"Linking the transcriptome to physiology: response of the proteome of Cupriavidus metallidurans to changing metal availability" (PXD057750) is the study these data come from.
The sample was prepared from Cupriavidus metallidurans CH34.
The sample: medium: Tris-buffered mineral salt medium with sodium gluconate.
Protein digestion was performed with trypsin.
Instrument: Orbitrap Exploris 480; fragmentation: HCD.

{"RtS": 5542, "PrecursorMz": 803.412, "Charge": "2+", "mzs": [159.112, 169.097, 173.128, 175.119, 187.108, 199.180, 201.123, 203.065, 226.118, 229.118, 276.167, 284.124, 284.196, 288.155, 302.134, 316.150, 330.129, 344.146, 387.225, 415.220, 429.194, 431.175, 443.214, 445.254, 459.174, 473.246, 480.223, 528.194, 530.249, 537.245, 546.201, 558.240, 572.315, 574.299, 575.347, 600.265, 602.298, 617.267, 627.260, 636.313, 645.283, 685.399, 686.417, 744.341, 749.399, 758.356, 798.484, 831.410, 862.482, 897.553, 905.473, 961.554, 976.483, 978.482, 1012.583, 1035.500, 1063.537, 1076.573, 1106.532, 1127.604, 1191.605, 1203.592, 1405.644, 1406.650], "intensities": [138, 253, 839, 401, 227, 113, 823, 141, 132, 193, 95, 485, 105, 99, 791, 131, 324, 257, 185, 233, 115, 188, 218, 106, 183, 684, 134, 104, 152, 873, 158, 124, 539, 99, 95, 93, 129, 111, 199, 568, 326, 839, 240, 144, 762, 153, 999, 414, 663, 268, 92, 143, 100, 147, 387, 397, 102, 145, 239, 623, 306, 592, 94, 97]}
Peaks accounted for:
175.119	y1
276.167	y2
480.223	y4
537.245	y5
636.313	y6
749.399	y7
862.482	y8
961.554	y9
1076.573	y10
1191.605	y11
187.108	b2
302.134	b3
415.220	b4
530.249	b5
744.341	b7
473.246	y5-CH4SO
572.315	y6-CH4SO
685.399	y7-CH4SO
798.484	y8-CH4SO
897.553	y9-CH4SO
1012.583	y10-CH4SO
1127.604	y11-CH4SO
169.097	b2-H2O
284.124	b3-H2O
627.260	b6-H2O
159.112	a2
387.225	a4
316.150	int SDI
330.129	int DDV
344.146	int DID
431.175	int SDID
443.214	int IDDV
459.174	int DIDD
Ranked matches: {"VSDIDDVILVGGM(ox)TR": "almost certain, 99%"}
Elemental formula: C67H116N18O25S
Calculated monoisotopic mass: 1604.8080 Da
Backbone bonds with an ion: 12 of 14
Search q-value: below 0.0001
Order not fixed by the main ion series: V1-S2, G12-M13
Probable second peptide in the scan: SLSDPAGFWAEQAAR, charge 2, m/z 803.39; its peaks: b2 201.123, b3 288.155, y4 445.254, y5 574.299, y7 831.410, y8 978.482, y9 1035.500, y10 1106.532, y11 1203.592, y13 1405.644